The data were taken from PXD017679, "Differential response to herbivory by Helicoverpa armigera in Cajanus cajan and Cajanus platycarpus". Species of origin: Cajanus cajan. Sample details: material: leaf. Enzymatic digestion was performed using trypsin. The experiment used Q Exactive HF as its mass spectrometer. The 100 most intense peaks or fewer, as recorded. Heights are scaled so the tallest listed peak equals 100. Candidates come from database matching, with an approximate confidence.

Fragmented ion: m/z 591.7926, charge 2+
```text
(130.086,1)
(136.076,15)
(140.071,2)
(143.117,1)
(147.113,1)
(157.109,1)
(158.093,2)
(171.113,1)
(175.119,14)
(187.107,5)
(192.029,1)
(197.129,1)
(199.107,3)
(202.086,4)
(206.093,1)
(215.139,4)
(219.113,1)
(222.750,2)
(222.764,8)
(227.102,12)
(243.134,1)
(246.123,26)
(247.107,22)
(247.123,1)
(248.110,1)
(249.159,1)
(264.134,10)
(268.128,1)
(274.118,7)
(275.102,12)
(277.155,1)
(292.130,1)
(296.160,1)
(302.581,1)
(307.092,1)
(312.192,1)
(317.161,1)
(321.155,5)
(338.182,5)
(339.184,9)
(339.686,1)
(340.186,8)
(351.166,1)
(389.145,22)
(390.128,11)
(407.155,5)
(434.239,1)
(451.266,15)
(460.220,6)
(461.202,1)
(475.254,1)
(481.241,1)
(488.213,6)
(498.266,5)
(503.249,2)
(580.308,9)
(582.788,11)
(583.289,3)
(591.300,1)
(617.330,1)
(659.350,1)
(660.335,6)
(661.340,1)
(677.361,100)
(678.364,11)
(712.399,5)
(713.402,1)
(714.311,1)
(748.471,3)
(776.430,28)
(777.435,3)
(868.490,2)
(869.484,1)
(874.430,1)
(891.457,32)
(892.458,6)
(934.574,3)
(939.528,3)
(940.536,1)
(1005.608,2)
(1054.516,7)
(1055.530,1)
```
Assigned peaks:
y(1) +R 175.119
y(2) +Y 338.182
y(3) +I 451.266
y(4) +E 580.308
y(5) +P 677.361
y(5)^2+ 339.184
y(6) +V 776.430
y(7) +D 891.457
y(8) +Y 1054.516
b(2) +QY 292.130
b(3) +D 407.155
y(1)-H2O 157.109
y(1)-NH3 158.093
y(2)-NH3 321.155
y(3)-NH3 434.239
y(5)-H2O 659.350
y(5)-NH3 660.335
y(7)-NH3 874.430
b(2)-H2O 274.118
b(2)-NH3 275.102
b(3)-H2O 389.145
b(3)-NH3 390.128
b(4)-H2O 488.213
b(6)-H2O 714.311
a(2) 264.134
precursor-H2O^2+ 582.788
internal VP 197.129
internal PE-CO 199.107
internal EI-CO 215.139
internal PE 227.102
internal EI 243.134
internal IY-CO 249.159
internal IY 277.155
internal PEI 340.186
internal PEIY 503.249
immonium Y 136.076
y(5)^2+ 13C 339.686
precursor-H2O^2+ 13C 583.289
y(5)-NH3 13C 661.340
y(5) 13C 678.364
y(6) 13C 777.435
y(7) 13C 892.458
Candidates: {"QYDVPEIYR": "almost certain, 99%"}
Formula: C54H79N13O17; Monoisotopic mass: 1181.5717 Da; Error: -0.9 ppm; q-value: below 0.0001; Taxon: Cajanus cajan; Precursor neutral mass: 1181.571 Da